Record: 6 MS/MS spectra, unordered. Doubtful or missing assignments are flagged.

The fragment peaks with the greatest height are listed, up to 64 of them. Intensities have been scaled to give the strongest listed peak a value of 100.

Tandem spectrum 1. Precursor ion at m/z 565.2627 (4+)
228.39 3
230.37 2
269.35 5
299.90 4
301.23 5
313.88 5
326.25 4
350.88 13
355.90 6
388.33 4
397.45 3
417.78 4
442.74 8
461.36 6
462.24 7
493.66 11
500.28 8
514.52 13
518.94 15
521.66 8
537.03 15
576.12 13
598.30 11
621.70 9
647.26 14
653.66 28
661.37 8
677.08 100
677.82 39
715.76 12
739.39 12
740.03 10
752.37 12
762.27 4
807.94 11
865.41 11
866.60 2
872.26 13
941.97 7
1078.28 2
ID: TQASQQHSASSQEDEQKSPGK
Probability: 0.90
Runners-up: none in contention
Fragment ions: 493.66 y14+++, 621.70 b12++, 653.66 y18+++ or b18+++, 677.08 y19+++ or b13-H2O++, 739.39 y14++, 807.94 b15++ or y15++, 872.26 y16++ or b16++

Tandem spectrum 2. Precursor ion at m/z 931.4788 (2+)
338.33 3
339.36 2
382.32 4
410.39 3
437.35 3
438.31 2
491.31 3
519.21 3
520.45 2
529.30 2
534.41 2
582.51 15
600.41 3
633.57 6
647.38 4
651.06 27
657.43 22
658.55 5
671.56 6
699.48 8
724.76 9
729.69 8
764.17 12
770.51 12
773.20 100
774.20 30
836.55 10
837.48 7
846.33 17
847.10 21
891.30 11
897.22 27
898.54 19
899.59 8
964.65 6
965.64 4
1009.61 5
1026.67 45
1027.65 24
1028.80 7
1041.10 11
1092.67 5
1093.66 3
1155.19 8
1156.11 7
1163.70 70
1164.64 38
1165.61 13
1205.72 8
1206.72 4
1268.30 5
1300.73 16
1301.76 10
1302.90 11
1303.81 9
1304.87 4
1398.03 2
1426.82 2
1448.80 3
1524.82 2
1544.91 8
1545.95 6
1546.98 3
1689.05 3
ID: GLFPFHHQQIGYVYR
Probability: 0.99
Runners-up: none in contention
Fragment ions: 338.33 y2, 437.35 y3, 534.41 a5, 582.51 y9++, 600.41 y4, 651.06 y10++, 657.43 y5, 658.55 y5 isotope, 671.56 a6, 699.48 b6, 724.76 y11++, 770.51 y6, 773.20 y12++, 836.55 b7, 898.54 y7, 899.59 y7 isotope, 964.65 b8, 965.64 b8 isotope, 1009.61 y8-NH3, 1026.67 y8, 1027.65 y8 isotope, 1092.67 b9, 1093.66 b9 isotope, 1163.70 y9, 1164.64 y9 isotope, 1205.72 b10, 1206.72 b10 isotope, 1300.73 y10, 1301.76 y10 isotope, 1524.82 b13, 1544.91 y12, 1545.95 y12 isotope

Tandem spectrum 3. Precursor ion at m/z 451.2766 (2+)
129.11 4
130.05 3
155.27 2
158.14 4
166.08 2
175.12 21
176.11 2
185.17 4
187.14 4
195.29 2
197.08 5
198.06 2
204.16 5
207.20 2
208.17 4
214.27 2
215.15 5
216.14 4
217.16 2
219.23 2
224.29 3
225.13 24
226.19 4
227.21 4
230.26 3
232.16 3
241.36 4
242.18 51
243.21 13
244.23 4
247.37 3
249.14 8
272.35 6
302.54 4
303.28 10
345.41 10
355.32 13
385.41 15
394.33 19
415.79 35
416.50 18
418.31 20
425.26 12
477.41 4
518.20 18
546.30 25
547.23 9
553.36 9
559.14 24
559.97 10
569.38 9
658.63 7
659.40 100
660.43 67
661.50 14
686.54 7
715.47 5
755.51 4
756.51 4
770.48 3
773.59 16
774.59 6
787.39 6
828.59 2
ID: KIIEDKR
Probability: 0.95
Runners-up: none in contention
Fragment ions: 158.14 y1-NH3, 175.12 y1, 214.27 a2, 224.29 b2-H2O, 225.13 b2-NH3, 242.18 b2, 303.28 y2, 355.32 b3, 418.31 y3, 660.43 y5, 661.50 y5 isotope, 755.51 y6-H2O, 756.51 y6-NH3, 773.59 y6, 774.59 y6 isotope

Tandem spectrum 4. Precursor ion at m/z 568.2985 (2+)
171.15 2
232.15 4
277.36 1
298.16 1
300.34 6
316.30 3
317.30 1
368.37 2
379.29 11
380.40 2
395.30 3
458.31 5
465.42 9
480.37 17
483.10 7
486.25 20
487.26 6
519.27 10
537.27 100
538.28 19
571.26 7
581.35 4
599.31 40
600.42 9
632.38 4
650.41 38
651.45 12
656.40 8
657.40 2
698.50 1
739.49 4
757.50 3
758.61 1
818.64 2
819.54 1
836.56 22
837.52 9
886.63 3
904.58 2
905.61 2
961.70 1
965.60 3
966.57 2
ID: NKEVKSAM[+15.9949]GR
Probability: 0.75
Runners-up: none of these (prob. 0.25)
Fragment ions: 232.15 y2, 300.34 b5++, 379.29 y3, 380.40 y3 isotope, 519.27 y5-H2O, 537.27 y5, 538.28 y5 isotope, 581.35 b5-H2O, 599.31 b5, 600.42 b5 isotope, 739.49 b7-H2O, 757.50 b7, 758.61 b7 isotope, 886.63 b8-H2O

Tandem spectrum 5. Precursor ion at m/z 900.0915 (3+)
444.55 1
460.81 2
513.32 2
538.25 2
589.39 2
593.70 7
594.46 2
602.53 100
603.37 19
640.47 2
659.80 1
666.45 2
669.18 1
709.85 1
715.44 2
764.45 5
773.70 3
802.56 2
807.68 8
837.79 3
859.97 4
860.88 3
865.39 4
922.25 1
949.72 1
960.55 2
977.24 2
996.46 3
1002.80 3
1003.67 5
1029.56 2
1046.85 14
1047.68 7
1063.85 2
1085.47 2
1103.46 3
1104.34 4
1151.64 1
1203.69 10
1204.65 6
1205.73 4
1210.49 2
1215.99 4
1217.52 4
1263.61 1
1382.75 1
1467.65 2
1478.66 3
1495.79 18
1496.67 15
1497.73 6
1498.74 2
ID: YDSQLSSNEEKVDPGERPESYLR
Probability: 0.99
Runners-up: none in contention
Fragment ions: 773.70 y13++, 807.68 y21+++, 996.46 a9, 1046.85 y18++, 1203.69 y10, 1204.65 y10 isotope, 1478.66 b13-NH3, 1495.79 b13, 1496.67 b13 isotope

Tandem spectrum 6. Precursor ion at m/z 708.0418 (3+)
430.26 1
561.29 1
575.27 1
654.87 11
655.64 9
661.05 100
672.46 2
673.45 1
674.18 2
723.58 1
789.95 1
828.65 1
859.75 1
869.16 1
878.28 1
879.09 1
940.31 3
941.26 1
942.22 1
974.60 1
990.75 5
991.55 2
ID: AAPQVNIHGLFTNSPMTVPK
Probability: 0.90
Runners-up: none in contention
Fragment ions: 654.87 y18-H2O+++, 661.05 y18+++, 672.46 y6, 940.31 b18++, 990.75 y18++

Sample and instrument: Sample species: Mus musculus. The protease used was trypsin. The measurements were made on LTQ Orbitrap Velos. Expect fragment mass errors of up to 0.5 m/z.